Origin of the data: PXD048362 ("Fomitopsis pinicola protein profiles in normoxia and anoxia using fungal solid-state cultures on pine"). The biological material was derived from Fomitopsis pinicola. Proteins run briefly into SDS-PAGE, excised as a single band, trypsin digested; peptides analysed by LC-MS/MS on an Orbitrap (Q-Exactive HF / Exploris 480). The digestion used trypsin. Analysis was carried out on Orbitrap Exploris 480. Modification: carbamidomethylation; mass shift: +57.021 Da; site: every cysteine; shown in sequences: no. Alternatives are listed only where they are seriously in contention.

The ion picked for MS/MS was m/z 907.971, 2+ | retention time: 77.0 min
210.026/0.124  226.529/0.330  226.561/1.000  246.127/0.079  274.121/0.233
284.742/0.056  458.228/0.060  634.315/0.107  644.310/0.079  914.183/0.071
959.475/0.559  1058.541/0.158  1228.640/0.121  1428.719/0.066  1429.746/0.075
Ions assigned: 634.32 y6, 959.48 y9 +PLD, 1058.54 y10 +V, 1228.64 y12 +GL, 1428.72 y14 +AE, 274.12 b2 +IC, 644.31 b6, 246.13 a2
Likeliest peptide: ICIAEGLVPLDTSPSSR
Probability correct: 0.90
Backbone bonds with an ion: 7 of 16
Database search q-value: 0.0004
Order not shown by the fragments: I1-C2, A4-E5, P9-D11, T12-R17